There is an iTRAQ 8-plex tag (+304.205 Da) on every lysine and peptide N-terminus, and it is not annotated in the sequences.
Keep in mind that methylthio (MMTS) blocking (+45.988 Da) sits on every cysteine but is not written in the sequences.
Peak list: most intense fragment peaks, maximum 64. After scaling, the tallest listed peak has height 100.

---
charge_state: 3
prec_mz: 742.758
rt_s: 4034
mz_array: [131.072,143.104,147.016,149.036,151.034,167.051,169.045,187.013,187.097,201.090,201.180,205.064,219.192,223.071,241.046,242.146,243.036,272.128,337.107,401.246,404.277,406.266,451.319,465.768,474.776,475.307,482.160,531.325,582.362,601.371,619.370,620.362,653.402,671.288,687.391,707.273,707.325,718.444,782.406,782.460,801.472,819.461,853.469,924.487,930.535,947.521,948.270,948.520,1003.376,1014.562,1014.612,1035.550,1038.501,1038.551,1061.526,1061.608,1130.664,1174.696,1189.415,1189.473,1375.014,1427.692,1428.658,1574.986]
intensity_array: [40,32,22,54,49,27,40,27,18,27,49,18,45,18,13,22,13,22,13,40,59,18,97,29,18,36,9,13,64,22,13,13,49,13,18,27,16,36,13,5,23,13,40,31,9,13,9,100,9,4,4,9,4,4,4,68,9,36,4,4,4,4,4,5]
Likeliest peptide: VAGSVTELIQAAEAMK 99%
Elemental formula: C83[13C]14H168N24[15N]2O30S
Theoretical neutral mass: 2225.2551 Da
Intensity explained: 40%
Cleavages seen: 10 of 15
Measured neutral mass: 2225.252 Da
Stretches of unproven order: A2-S4, T6-E7, Q10-A11, A12-E13
Interpreted peaks:
* 451.319 = y1
* 582.362 = y2
* 653.402 = y3
* 853.469 = y5
* 404.277 = b1
* 619.370 = b4
* 718.444 = b5
* 948.520 = b7
* 1061.608 = b8
* 1174.696 = b9
* 1035.550 = y7-NH3
* 601.371 = b4-H2O
* 801.472 = b6-H2O
* 930.535 = b7-H2O

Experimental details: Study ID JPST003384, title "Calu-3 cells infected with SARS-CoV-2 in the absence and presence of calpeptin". Taxon: Homo sapiens. Recorded for this sample: strain: Calu-3; material: cells. Protease for the digest: trypsin. Which instrument? TripleTOF 5600.